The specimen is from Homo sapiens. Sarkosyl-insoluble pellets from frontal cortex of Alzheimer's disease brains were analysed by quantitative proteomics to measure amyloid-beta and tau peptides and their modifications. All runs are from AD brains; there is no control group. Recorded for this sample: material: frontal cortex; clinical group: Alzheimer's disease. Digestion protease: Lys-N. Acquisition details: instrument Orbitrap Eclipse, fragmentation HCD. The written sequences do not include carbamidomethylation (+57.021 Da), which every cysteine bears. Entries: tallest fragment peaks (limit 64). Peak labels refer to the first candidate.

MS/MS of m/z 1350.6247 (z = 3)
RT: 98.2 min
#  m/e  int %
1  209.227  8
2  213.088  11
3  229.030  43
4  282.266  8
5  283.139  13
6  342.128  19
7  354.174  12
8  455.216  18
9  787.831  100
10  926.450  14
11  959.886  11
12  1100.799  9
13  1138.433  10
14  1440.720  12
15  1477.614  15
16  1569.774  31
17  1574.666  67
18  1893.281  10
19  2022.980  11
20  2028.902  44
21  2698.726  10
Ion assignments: 1138.433 y10, 1477.614 y13 +PLE, 1574.666 y14 +P, 787.831 y14++, 2028.902 y18, 1440.720 b14, 1569.774 b15 +E, 926.450 b18++ +PNA, 213.088 PD internal, 283.139 PNA internal, 342.128 PDE internal, 455.216 PDEI internal
Best hit: KLGLGIDEDEVAAEEPNAAVPDEIPPLEGDEDASRMEE
Assignment confidence: 60%
Competing matches: something else 40%